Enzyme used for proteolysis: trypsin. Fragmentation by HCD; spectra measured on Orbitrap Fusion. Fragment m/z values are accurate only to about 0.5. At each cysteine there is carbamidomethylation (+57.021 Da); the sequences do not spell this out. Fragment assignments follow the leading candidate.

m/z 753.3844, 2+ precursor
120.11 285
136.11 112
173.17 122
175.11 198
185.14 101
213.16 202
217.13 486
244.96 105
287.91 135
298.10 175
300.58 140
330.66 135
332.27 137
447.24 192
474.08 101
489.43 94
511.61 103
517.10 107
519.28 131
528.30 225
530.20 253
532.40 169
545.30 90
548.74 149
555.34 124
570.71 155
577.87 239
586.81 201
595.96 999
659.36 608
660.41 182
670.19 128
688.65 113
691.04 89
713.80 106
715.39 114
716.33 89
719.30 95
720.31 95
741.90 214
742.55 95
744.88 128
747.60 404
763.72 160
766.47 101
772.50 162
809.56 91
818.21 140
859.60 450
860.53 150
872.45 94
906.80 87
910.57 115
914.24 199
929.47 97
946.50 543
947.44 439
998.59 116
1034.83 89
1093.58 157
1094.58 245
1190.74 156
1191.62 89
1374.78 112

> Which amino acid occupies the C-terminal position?
That is arginine (R).

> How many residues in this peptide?
The peptide is 13 residues long.

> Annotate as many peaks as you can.
y1	175.11
y4	530.20
y5	659.36
y6	772.50
y7	859.60
y8	946.50
y9	1093.58
y10	1190.74
y10++	595.96
y8-NH3	929.47
b3-H2O	298.10
a2	173.17
immonium F	120.11
y5 13C	660.41
y7 13C	860.53
y10 13C	1191.62

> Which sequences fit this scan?
* ISDPFSSIENQLR (0.99)

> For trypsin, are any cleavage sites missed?
No.